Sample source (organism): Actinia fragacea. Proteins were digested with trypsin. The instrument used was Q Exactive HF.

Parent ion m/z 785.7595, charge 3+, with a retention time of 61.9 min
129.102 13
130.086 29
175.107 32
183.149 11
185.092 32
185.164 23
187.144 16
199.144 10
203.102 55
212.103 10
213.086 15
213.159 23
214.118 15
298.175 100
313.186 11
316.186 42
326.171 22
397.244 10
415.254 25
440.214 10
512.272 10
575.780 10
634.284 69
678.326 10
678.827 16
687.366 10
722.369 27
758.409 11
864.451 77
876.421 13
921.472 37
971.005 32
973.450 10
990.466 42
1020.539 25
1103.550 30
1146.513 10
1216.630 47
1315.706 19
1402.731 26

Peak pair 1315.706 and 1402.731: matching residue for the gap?
Taking the difference yields 87.025, in agreement with serine (S), residue mass 87.032.

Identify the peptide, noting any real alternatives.
TTIVVNPN[+0.9840]LSVLINNKPC[+57.0215]TEK, 0.95

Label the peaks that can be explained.
129.102: y1-H2O, 130.086: y1-NH3, 175.107: a2, 185.092: b2-H2O, 185.164: int IV-CO, 199.144: int VV, 203.102: b2, 212.103: int NP, 213.086: int PN[+0.9840], 213.159: int IV, 214.118: int VN, 298.175: b3-H2O, 313.186: int VVN, 316.186: b3, 326.171: int PN[+0.9840]L, 397.244: b4-H2O, 415.254: b4, 440.214: int NPN[+0.9840]L, 512.272: int PN[+0.9840]LSV, 634.284: y5, 758.409: y13++, 864.451: y15++, 876.421: y7, 921.472: y16++, 971.005: y17++, 990.466: y8, 1020.539: y18++, 1103.550: y9, 1216.630: y10, 1315.706: y11, 1402.731: y12

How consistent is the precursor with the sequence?
The theoretical m/z is 785.7578, which gives an error of +2.2 ppm.